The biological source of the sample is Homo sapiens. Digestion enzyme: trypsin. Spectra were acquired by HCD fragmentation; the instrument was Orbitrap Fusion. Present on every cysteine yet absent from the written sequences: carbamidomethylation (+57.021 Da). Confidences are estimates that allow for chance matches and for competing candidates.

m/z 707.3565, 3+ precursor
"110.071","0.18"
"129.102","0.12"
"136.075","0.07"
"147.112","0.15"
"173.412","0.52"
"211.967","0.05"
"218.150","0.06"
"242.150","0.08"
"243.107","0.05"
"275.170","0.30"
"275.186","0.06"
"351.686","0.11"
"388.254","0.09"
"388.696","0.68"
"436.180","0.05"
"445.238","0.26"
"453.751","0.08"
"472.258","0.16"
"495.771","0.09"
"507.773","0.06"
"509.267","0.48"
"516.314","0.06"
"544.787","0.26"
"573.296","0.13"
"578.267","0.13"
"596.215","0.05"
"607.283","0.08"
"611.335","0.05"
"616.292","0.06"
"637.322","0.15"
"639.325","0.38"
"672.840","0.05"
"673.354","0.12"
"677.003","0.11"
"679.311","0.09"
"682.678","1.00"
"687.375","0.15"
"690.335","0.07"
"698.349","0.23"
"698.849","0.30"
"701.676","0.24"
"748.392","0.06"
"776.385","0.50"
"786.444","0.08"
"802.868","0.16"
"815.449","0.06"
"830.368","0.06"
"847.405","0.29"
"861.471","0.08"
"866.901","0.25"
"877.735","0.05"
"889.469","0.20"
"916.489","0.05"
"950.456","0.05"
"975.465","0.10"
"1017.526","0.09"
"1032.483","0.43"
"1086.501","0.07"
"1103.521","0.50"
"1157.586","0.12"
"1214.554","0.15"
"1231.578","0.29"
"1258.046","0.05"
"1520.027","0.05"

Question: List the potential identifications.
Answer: M(+15.99)REIVLTQTGQCGNQIGAK
Probability: 0.99

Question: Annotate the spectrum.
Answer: y(1) at 147.11, y(2) at 218.15, y(3) at 275.17, y(4) at 388.25, y(5) at 516.31, y(7) at 687.38, y(8) at 847.41, y(9) at 975.47, y(10) at 1032.48, b(9)++ at 544.79, b(10)++ at 573.30, b(11)++ at 637.32, b(14)++ at 802.87, b(15)++ at 866.90, y(1)-H2O at 129.10, y(8)-NH3 at 830.37, p-NH3+++ at 701.68, IGA internal at 242.15

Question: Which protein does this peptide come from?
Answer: Tubulin beta 8B (TUBB8B, A6NNZ2), residues 1 to 19.